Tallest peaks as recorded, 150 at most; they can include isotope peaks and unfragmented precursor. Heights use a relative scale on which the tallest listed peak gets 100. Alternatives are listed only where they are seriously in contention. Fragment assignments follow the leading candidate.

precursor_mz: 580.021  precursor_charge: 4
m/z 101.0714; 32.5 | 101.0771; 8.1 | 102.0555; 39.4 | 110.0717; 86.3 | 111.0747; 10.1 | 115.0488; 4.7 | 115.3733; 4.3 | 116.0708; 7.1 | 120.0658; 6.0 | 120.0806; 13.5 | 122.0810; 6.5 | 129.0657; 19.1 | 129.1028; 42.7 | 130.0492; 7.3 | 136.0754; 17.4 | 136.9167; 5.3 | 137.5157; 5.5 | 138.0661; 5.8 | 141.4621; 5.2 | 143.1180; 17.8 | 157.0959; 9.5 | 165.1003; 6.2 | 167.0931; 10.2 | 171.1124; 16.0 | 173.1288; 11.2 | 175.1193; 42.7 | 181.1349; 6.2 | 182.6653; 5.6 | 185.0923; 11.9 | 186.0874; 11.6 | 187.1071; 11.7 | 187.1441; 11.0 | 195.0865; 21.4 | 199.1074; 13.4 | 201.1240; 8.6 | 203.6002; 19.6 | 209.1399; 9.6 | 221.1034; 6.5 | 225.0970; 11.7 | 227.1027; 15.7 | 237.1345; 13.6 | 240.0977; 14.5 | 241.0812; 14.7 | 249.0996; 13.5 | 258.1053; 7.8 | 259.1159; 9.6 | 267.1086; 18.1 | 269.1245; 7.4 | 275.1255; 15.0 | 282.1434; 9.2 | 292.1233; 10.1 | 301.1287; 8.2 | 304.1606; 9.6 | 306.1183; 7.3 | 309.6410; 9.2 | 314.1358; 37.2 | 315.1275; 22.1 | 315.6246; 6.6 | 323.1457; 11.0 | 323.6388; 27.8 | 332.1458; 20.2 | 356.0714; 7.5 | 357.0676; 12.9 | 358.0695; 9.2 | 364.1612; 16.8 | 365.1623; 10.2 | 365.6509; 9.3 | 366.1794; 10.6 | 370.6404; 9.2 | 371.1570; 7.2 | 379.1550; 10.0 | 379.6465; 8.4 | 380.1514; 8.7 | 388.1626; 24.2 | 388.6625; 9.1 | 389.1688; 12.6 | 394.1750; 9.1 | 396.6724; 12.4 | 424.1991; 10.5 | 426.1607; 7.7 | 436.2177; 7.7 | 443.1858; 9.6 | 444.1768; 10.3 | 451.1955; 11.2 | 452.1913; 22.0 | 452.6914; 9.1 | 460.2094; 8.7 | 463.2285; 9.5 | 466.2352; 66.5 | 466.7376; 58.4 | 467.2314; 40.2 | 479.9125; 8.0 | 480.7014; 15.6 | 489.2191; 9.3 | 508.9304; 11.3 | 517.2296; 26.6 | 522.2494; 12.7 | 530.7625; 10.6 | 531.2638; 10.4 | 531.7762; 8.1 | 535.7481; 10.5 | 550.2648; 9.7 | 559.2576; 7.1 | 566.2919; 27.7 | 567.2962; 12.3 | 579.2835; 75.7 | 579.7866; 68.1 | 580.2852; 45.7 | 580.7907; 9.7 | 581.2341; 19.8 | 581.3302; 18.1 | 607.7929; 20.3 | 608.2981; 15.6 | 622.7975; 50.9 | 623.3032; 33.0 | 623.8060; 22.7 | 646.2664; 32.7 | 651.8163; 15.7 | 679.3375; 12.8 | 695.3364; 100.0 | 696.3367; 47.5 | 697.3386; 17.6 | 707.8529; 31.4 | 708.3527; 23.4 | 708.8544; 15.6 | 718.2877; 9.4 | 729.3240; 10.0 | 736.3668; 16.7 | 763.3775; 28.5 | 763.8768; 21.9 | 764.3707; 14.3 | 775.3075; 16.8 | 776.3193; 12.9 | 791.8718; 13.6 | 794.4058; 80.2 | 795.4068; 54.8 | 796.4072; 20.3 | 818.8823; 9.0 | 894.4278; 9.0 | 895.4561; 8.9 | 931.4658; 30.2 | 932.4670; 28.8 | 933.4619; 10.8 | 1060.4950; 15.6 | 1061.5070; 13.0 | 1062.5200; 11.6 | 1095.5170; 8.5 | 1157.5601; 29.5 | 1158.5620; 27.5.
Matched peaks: y1 = 175.12, y2 = 304.16, y3 = 467.23, y4 = 566.29, y5 = 695.34, y6 = 794.41, y7 = 931.47, y7++ = 466.24, y8 = 1060.50, y8++ = 530.76, y9 = 1157.56, y10++ = 622.80, y11++ = 679.34, y12++ = 707.85, b2 = 195.09, b3 = 332.15, b5 = 517.23, b5++ = 259.12, b6 = 646.27, b6++ = 323.64, b7 = 775.31, b7++ = 388.16, b8++ = 452.19, b9++ = 480.70, y8-NH3++ = 522.25, y13-NH3++ = 763.38, b3-H2O = 314.14, b4-H2O = 371.16, b6-NH3++ = 315.13, b7-H2O++ = 379.16, b7-NH3++ = 379.65, b8-H2O++ = 443.19, a2 = 167.09, internal GL-CO = 143.12, internal SP-CO = 157.10, internal GL = 171.11, internal LS-CO = 173.13, internal SP = 185.09, internal GQ = 186.09, internal PE-CO = 199.11, internal LS = 201.12, internal HV-CO = 209.14, internal PE = 227.10, internal HV = 237.13, internal EH-H2O = 249.10, internal EH = 267.11, internal HH = 275.13, internal HGQ = 323.15, internal PEH = 364.16, internal EHV = 366.18, internal SPEH = 451.20, internal PEHV = 463.23, imm(Q) = 101.07, imm(E) = 102.06, imm(H) = 110.07, imm(Y) = 136.08, imm(H) isotope = 111.07, b7++ isotope = 388.66, b8++ isotope = 452.69, y7++ isotope = 466.74, y8++ isotope = 531.26, y4 isotope = 567.30, y10++ isotope = 623.30, y10++ 2nd isotope = 623.81, y5 isotope = 696.34, y5 2nd isotope = 697.34, y12++ isotope = 708.35, y12++ 2nd isotope = 708.85, y13-NH3++ isotope = 763.88, y6 isotope = 795.41, y6 2nd isotope = 796.41, y7 isotope = 932.47, y7 2nd isotope = 933.46, y8 isotope = 1061.51, y9 isotope = 1158.56
Best hit: GHHGQEEQGLSPEHVEVYER
Est. probability: 0.99
Modifications: none
Formula: C98H145N31O35
Theoretical neutral mass: 2316.0519 Da
Share of listed intensity explained: 65%
Cleavages seen: 17 of 19
Organism: Homo sapiens
Observed mass: 2316.055 Da
Peptide ends: one end was not made by the enzyme

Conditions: The biological material was derived from Homo sapiens. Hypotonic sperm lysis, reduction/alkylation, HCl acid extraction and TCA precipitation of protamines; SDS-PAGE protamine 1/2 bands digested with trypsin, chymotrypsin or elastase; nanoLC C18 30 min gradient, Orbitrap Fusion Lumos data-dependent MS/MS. Conditions of this sample: material: sperm; extract: acid-extracted protamines, gel bands of protamine 1 and 2. The protein sample was treated with trypsin for digestion. The spectra were recorded on Orbitrap Fusion Lumos.